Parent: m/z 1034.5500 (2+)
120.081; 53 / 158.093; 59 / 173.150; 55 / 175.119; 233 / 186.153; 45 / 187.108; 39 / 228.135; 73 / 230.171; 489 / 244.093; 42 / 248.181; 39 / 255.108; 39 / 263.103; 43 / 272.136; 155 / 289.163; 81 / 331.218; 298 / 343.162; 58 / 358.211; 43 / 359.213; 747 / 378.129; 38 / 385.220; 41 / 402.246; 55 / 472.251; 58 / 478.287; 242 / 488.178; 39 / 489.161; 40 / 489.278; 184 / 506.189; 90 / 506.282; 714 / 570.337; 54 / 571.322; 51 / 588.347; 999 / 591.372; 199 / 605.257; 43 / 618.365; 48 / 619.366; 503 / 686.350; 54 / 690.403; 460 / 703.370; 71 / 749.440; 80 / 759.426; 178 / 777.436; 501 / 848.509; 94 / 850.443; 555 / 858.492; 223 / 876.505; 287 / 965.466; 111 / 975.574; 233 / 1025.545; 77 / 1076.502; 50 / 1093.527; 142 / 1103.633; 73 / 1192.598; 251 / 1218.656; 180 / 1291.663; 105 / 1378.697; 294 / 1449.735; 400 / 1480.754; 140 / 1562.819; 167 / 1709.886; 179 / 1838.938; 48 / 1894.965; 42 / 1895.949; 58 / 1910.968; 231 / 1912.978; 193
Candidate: (tmt)-EFLASVVQDFDVSLNR
Match probability: 0.99
Alternative assignments: n/a
Modifications: a TMT 6/10/11-plex tag on the N-terminus
Theoretical neutral mass: 2067.0840 Da
Mass error: +0.7 ppm
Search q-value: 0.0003
Organism: Homo sapiens
Measured neutral mass: 2067.085 Da
Labelled peaks:
120.081; 53 = F immonium / 158.093; 59 = y1-NH3 / 173.150; 55 = ? / 175.119; 233 = y1 / 186.153; 45 = ? / 187.108; 39 = internal SV / 228.135; 73 = internal VQ / 230.171; 489 = cleaved tag / 244.093; 42 = internal QD / 248.181; 39 = ? / 255.108; 39 = ? / 263.103; 43 = internal DF / 272.136; 155 = y2-NH3 / 289.163; 81 = y2 / 331.218; 298 = a1 / 343.162; 58 = internal VQD / 358.211; 43 = ? / 359.213; 747 = b1 / 378.129; 38 = internal DFD / 385.220; 41 = y3-NH3 / 402.246; 55 = y3 / 472.251; 58 = y4-NH3 / 478.287; 242 = a2 / 488.178; 39 = ? / 489.161; 40 = ? / 489.278; 184 = y4 / 506.189; 90 = internal QDFD / 506.282; 714 = b2 / 570.337; 54 = y5-H2O / 571.322; 51 = y5-NH3 / 588.347; 999 = y5 / 591.372; 199 = a3 / 605.257; 43 = ? / 618.365; 48 = ? / 619.366; 503 = b3 / 686.350; 54 = y6-NH3 / 690.403; 460 = b4 / 703.370; 71 = y6 / 749.440; 80 = a5 / 759.426; 178 = b5-H2O / 777.436; 501 = b5 / 848.509; 94 = a6 / 850.443; 555 = y7 / 858.492; 223 = b6-H2O / 876.505; 287 = b6 / 965.466; 111 = y8 / 975.574; 233 = b7 / 1025.545; 77 = parent-H2O(2+) / 1076.502; 50 = y9-NH3 / 1093.527; 142 = y9 / 1103.633; 73 = b8 / 1192.598; 251 = y10 / 1218.656; 180 = b9 / 1291.663; 105 = y11 / 1378.697; 294 = y12 / 1449.735; 400 = y13 / 1480.754; 140 = b11 / 1562.819; 167 = y14 / 1709.886; 179 = y15 / 1838.938; 48 = ? / 1894.965; 42 = ? / 1895.949; 58 = ? / 1910.968; 231 = ? / 1912.978; 193 = ?

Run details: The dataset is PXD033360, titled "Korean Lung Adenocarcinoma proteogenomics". Derived from Homo sapiens. enzyme=trypsin. Instrument = Q Exactive; fragmentation = HCD.